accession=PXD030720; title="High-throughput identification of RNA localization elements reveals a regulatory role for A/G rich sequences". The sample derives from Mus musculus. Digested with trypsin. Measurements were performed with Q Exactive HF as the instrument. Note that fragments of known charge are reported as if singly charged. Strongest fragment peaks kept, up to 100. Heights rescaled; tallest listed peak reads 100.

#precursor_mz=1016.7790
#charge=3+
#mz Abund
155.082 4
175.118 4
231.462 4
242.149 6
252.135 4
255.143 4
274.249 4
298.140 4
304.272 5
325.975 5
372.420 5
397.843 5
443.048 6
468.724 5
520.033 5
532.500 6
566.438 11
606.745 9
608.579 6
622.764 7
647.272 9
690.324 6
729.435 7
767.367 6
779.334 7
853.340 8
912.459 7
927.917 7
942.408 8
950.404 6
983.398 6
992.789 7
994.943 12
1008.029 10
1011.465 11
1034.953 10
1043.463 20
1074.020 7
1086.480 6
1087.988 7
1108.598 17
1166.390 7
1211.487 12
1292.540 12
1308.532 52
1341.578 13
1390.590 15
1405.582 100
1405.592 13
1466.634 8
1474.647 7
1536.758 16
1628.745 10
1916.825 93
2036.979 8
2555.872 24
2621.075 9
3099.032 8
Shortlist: {"GAINMGDAFSPAPAGTQGPPPMM[+15.9949]GMNMNNR": "more likely than not", "GAINMGDAFSPAPAGTQGPPPM[+15.9949]MGMNMNNR": "less likely", "GAINMGDAFSPAPAGTQGPPPMMGMNM[+15.9949]NNR": "less likely", "GAINMGDAFSPAPAGTQGPPPMMGM[+15.9949]NMNNR": "less likely"}
Same sequence; the site is what is uncertain.
From protein: Paraspeckle component 1 (Pspc1, Q8R326)
Species: Mus musculus
Neutral mass: 3047.315 Da
Peak annotations under the best match: int GP = 155.082, y1 = 175.118, b3 = 242.149, int GPP = 252.135, y6 = 779.334, y18-17^2 = 950.404, y8 = 983.398, b11-18 = 1043.463, y21^2 = 1086.480, y10 = 1211.487, y11 = 1308.532, y12-64 = 1341.578, y12 = 1405.582, y18 = 1916.825